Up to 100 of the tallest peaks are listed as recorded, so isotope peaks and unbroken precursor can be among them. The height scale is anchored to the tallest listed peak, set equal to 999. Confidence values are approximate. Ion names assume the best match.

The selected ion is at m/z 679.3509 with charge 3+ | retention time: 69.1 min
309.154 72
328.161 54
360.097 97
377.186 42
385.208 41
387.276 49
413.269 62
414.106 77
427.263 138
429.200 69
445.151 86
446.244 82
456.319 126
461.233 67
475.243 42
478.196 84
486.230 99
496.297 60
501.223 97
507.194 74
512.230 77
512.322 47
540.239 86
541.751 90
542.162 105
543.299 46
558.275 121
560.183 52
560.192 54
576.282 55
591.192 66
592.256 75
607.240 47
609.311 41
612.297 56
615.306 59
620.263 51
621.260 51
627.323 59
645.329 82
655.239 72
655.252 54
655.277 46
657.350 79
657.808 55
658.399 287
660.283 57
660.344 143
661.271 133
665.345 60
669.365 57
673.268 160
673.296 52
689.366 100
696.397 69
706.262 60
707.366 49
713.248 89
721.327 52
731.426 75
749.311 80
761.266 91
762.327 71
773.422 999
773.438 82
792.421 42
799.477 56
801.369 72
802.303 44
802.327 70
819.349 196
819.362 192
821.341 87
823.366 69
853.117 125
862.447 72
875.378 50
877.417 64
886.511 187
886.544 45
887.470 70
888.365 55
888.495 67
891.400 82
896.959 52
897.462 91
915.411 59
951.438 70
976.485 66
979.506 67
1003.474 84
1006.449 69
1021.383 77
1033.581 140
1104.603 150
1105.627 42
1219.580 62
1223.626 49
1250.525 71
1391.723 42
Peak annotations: 456.319 -> y4 | 658.399 -> y6 +AM | 773.422 -> y7 +D | 886.511 -> y8 +L | 1033.581 -> y9 +F | 1104.603 -> y10 +A | 429.200 -> b4 | 819.349 -> b7 +ENF | 1003.474 -> b9 +IA | 540.239 -> b5-H2O | 655.252 -> b6-NH3 | 802.327 -> b7-NH3 | 915.411 -> b8-NH3 | 446.244 -> int. NFIA
Possible sequences:
  IAEDENFIAFLDAMPLVK - 0.90
PTMs: none
Chemical formula: C94H146N20O28S
Theoretical neutral mass: 2035.0336 Da
Intensity explained: 30%
Backbone bonds with an ion: 8 of 17
Neutral mass: 2035.031 Da
Order taken from the database: I1-D4, E5-F7, A13-M14, P15-K18

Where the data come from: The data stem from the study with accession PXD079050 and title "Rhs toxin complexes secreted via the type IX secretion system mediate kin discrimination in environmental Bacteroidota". The sample was taken from Chryseobacterium nematophagum. Recorded for this sample: material: culture supernatant (secreted proteins); time: overnight culture; extract: TCA precipitation. Digest: trypsin. Measurements were performed with timsTOF HT as the instrument.